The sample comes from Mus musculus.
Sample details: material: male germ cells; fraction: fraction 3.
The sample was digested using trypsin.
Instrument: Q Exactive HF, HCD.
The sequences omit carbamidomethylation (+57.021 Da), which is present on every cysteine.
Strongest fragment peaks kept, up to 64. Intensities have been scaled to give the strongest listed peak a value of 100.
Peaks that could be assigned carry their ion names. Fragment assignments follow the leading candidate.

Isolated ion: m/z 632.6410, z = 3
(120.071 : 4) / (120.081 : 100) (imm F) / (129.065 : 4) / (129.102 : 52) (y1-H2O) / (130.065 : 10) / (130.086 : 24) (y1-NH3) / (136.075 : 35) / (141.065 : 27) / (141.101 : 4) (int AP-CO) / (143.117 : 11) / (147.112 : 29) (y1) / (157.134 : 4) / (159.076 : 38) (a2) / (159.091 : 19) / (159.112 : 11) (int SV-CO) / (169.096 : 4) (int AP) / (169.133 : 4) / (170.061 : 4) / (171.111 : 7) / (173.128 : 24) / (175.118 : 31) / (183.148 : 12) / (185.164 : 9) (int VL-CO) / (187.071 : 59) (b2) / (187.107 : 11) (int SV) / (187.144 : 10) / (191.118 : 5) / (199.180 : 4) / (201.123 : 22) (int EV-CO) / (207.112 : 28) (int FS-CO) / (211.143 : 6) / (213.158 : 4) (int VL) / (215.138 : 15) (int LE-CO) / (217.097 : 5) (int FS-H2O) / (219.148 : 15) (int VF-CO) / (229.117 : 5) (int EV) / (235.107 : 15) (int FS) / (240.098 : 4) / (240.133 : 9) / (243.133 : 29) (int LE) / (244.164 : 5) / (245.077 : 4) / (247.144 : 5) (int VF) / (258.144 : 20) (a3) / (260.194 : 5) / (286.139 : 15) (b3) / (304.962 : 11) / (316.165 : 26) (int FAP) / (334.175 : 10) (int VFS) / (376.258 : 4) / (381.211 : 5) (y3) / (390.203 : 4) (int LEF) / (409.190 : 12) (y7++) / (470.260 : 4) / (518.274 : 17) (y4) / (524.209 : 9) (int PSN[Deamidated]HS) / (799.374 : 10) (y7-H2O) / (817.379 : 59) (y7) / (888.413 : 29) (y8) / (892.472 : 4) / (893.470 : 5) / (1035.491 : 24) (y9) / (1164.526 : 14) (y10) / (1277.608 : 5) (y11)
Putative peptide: GEVFSVLEFAPSN[Deamidated]HSFK
Reliability: 0.95
Other possibilities: none
PTMs: deamidation on N13
Precursor mass error: -4.7 ppm
Cleavages seen: 10 of 16
Protein: (E3-independent) E2 ubiquitin-conjugating enzyme UBE2O (Ube2o, Q6ZPJ3)
Location: 923-939
Precursor neutral mass: 1894.901 Da
Residues whose order the peaks leave open: G1-E2, F4-V6, P11-N13, S15-F16